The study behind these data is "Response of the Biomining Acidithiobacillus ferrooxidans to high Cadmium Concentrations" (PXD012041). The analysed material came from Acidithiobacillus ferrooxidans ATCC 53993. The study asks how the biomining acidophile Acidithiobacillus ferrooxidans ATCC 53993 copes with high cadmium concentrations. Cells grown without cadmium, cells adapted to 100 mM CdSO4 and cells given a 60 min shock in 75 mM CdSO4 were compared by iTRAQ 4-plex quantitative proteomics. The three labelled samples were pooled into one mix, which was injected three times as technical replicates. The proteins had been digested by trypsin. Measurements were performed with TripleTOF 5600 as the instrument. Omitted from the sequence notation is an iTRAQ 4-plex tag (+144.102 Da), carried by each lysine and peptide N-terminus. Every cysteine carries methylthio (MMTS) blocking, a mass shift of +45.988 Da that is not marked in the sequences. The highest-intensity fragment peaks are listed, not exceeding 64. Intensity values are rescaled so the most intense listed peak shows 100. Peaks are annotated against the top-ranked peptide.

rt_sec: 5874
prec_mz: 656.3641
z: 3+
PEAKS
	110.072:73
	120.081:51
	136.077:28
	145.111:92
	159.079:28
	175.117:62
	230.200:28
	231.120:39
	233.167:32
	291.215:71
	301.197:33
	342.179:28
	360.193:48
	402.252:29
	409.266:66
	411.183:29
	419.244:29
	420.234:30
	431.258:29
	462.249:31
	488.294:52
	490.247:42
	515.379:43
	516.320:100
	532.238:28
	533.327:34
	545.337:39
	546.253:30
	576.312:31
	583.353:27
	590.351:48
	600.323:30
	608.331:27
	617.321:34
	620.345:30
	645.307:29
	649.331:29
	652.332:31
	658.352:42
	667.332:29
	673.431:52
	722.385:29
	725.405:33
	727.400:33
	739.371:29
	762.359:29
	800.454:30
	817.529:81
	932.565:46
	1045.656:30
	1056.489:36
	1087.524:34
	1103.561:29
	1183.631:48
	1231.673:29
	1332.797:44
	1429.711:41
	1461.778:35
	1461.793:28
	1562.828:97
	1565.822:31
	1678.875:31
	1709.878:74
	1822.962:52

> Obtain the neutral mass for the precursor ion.
1966.070 Da, found by subtracting 1.00728 from the m/z and multiplying the difference by 3.

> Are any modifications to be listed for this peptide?
No, nothing to report.

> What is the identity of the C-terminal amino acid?
R (arginine).

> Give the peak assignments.
Imm-F at 120.081; y1 at 175.117; a1 at 230.200; y6^2+ at 409.266; b3-H2O at 488.294; y5 at 545.337; y12-H2O^2+ at 722.385; y6 at 817.529; y7 at 932.565; y8 at 1045.656; y12 at 1461.793; y13 at 1562.828; y14 at 1709.878

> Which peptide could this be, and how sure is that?
IFTETGELDKSALVR
Match confidence: 99%
Lower-ranked matches: none